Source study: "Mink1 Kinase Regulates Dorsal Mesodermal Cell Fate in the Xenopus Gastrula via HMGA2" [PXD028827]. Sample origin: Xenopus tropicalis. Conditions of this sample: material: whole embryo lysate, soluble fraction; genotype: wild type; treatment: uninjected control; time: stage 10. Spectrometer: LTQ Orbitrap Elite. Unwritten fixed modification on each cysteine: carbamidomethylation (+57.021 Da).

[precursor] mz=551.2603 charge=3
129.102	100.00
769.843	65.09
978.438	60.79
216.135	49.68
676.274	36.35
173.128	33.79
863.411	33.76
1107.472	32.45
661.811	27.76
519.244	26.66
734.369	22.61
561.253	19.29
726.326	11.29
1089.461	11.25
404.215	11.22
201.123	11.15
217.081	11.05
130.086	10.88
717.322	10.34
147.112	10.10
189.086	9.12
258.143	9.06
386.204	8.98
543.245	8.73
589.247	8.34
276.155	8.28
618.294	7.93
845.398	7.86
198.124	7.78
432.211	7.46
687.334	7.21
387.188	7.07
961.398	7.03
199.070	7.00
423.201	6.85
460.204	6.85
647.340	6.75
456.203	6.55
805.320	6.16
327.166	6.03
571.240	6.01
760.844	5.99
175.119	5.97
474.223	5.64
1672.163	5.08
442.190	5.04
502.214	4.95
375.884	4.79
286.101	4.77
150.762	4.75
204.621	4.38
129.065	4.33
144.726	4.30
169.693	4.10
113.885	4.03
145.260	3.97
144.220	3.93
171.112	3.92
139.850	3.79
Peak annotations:
* 147.112 = y1
* 276.155 = y2
* 404.215 = y3
* 519.244 = y4
* 647.340 = y5
* 734.369 = y6
* 863.411 = y7
* 432.211 = y7^2
* 978.438 = y8
* 1107.472 = y9
* 618.294 = y10^2
* 661.811 = y11^2
* 726.326 = y12^2
* 769.843 = y13^2
* 201.123 = b2
* 129.102 = y1-H2O
* 130.086 = y1-NH3
* 258.143 = y2-H2O
* 386.204 = y3-H2O
* 387.188 = y3-NH3
* 502.214 = y4-NH3
* 845.398 = y7-H2O
* 423.201 = y7-H2O^2
* 961.398 = y8-NH3
* 1089.461 = y9-H2O
* 760.844 = y13-H2O^2
* 173.128 = a2
* 189.086 = internal SE-CO
* 198.124 = internal SK-H2O
* 199.070 = internal SE-H2O
* 216.135 = internal SK
* 217.081 = internal SE
* 460.204 = internal SKEN[Deamidated]
* 474.223 = internal ESKE
Candidate: ISESKEN[Deamidated]ESKDQEK, probability 99%
PTMs: deamidation on N7 | Molecular formula: C66H110N18O31 | Calculated monoisotopic mass: 1650.7584 Da | Matched intensity: 78% | Bond coverage: 13 of 13 | Observed mass: 1650.759 Da